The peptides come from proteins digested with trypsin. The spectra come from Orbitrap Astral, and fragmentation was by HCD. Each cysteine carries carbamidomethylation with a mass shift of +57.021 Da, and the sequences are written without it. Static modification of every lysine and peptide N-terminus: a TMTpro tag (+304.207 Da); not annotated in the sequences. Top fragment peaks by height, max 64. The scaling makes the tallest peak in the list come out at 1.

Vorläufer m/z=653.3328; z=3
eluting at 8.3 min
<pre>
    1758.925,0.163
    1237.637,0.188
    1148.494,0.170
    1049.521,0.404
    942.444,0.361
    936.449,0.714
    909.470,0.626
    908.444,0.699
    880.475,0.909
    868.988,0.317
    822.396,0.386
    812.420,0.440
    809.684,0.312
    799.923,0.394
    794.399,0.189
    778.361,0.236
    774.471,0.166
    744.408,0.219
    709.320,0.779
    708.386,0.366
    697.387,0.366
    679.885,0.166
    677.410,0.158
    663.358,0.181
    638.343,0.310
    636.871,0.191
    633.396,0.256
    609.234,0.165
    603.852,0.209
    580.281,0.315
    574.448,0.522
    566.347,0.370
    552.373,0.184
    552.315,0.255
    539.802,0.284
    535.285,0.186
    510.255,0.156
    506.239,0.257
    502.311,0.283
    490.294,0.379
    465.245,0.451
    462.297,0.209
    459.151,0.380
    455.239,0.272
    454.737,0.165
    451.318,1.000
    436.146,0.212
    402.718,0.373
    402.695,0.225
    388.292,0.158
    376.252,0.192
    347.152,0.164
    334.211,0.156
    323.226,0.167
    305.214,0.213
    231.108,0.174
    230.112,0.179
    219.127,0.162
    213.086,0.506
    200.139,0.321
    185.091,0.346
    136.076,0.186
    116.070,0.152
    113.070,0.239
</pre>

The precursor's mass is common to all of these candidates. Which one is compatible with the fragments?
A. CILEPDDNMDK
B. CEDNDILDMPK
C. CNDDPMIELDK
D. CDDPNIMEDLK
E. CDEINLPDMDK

CDEINLPDMDK, choice E. The b and y ions that match come to 4 for A, 3 for B, 3 for C, 3 for D and 12 for E.

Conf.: very high
Peak labels:
- y1, 451.318
- y2, 566.347
- y3, 697.387
- y4, 812.420
- y5, 909.470
- y5^2, 455.239
- b1, 465.245
- b2, 580.281
- b3, 709.320
- b4, 822.396
- b5, 936.449
- b6, 1049.521
- y4-H2O, 794.399
- a5, 908.444
- PDMD internal, 459.151
- whole tag, 305.214